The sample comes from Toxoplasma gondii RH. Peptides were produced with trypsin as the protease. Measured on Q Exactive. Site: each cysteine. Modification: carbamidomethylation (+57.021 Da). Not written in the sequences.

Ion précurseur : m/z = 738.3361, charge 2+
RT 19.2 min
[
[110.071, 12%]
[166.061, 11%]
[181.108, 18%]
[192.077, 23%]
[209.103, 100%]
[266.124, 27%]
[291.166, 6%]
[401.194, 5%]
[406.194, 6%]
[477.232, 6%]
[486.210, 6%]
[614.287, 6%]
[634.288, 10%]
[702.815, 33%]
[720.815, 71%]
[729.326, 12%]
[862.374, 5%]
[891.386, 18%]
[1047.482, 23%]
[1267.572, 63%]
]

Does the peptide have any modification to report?
Negative.

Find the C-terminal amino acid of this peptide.
Lysine (K).

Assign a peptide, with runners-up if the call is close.
- AHGYGVYNHADGSK - 99%

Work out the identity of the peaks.
291.166: y3
406.194: y4
477.232: y5
614.287: y6
891.386: y8
1047.482: y10
1267.572: y12
634.288: y12 2+
702.815: y13 2+
209.103: b2
266.124: b3
486.210: b5
862.374: b8
181.108: a2
729.326: prec-H2O 2+
110.071: imm(H)

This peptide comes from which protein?
MORN repeat protein, putative (BN1205_006190, B6KGM6), residues 104 to 117.

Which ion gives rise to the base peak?
mz=209.103; ion=b2; description=the first 2 residues (AH), charge 1+

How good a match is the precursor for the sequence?
Error -0.9 ppm vs. calculated m/z 738.3367.

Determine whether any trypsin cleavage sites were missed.
Zero missed sites.